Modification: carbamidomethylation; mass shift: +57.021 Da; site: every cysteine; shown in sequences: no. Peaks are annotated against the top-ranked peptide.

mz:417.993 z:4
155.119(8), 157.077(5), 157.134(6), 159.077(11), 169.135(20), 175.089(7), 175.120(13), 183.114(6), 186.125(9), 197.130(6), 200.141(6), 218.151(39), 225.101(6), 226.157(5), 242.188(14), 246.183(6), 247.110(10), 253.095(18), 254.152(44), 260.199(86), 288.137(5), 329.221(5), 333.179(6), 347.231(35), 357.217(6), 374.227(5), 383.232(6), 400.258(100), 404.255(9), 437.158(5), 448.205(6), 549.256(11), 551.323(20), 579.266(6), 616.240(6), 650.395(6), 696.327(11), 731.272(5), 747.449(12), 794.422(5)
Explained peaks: {"183.114": "b2-NH3", "200.141": "b2", "246.183": "y2", "329.221": "y3-H2O", "347.231": "y3", "374.227": "y7++", "404.255": "y4", "551.323": "y5", "650.395": "y6", "747.449": "y7", "794.422": "b8"}
Top hit: KAGTEHLGKPVFGTVK
Reliability: 99%
Alternative assignments: none close
Formula: C76H125N21O21 | Theoretical neutral mass: 1667.9359 Da | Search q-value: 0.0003 | Measured neutral mass: 1667.943 Da

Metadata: The sample is from Bombyx mori. Conditions of this sample: material: whole animal; time: egg, freshly laid (white); stage: egg. The digest was prepared with trypsin. Instrument = Orbitrap Exploris 480; fragmentation = HCD.